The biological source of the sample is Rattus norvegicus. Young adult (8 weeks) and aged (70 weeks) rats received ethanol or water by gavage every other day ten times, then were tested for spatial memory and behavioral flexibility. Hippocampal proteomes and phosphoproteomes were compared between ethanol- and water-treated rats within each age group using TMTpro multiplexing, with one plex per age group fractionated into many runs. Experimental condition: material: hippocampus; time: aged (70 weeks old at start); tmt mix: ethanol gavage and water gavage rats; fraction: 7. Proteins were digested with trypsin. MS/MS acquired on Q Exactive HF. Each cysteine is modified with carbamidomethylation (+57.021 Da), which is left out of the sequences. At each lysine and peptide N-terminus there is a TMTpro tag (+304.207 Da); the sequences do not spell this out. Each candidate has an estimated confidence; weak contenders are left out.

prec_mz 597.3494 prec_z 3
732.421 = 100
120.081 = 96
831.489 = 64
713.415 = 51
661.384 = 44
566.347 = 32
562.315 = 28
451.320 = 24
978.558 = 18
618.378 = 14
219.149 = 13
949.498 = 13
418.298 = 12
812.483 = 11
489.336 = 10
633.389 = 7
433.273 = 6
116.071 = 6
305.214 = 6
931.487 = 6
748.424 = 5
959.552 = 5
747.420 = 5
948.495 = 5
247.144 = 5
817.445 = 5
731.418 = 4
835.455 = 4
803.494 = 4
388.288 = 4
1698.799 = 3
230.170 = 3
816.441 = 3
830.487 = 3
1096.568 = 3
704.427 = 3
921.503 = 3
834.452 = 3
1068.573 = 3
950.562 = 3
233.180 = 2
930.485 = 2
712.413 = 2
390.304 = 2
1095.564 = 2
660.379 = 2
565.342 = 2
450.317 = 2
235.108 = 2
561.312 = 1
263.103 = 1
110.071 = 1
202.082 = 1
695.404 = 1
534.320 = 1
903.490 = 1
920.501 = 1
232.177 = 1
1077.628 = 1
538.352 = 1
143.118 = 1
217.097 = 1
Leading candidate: QEVAVFVFDK (99%)
Molecular formula: C72[13C]14H134N14[15N]4O22
Precursor mass error: -0.4 ppm
Matched intensity: 78%
Bonds covered: 9 of 9
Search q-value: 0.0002
Labelled peaks: b4 732.421, Imm-F 120.081, b5 831.489, y3 713.415, b3 661.384, y2 566.347, b2 562.315, y1 451.320, b6 978.558, internal VF-CO 219.149, y4 812.483, a3 633.389, b1 433.273, cleaved tag 305.214, y5 959.552, internal VF 247.144, a5 803.494, a4 704.427, a6 950.562, internal FD-CO 235.108, internal FD 263.103, y3-H2O 695.404, a2 534.320, b7 1077.628